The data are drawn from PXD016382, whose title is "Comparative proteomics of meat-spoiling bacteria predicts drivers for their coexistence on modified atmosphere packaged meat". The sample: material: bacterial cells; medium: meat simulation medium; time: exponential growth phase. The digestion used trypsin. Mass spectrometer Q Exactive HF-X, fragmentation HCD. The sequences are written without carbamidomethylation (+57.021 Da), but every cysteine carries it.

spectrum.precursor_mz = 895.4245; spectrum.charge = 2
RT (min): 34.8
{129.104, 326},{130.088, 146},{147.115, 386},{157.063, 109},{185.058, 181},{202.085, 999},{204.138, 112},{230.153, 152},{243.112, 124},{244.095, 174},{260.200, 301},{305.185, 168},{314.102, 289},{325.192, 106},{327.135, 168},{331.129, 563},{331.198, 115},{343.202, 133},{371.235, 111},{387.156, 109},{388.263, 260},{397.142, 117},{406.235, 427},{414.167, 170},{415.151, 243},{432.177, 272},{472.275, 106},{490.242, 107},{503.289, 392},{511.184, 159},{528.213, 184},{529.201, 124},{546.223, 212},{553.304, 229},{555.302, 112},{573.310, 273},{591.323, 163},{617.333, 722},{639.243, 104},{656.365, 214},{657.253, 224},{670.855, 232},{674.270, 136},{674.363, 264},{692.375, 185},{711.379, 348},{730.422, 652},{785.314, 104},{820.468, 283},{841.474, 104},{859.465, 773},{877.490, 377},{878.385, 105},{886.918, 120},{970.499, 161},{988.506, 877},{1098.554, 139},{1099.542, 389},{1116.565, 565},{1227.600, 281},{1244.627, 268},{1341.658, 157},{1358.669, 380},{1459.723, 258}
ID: SNETNQQEELNDQLK
Probability correct: 99%
Intensity explained: 69% | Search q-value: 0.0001 | Source protein: Lysine--tRNA ligase (lysS, A0AAW9K339) | Order taken from the database: S1-N2
Annotation:
147.115,y_1
260.200,y_2
388.263,y_3
503.289,y_4
617.333,y_5
730.422,y_6
859.465,y_7
988.506,y_8
1116.565,y_9
1244.627,y_10
1358.669,y_11
1459.723,y_12
202.085,b_2
331.129,b_3
432.177,b_4
546.223,b_5
129.104,y_1-18
130.088,y_1-17
371.235,y_3-17
970.499,y_8-18
1098.554,y_9-18
1099.542,y_9-17
1227.600,y_10-17
1341.658,y_11-17
185.058,b_2-17
314.102,b_3-17
414.167,b_4-18
415.151,b_4-17
528.213,b_5-18
529.201,b_5-17
657.253,b_6-17
785.314,b_7-17
886.918,p-17^2+
243.112,internal NQ
244.095,internal NE
387.156,internal QEE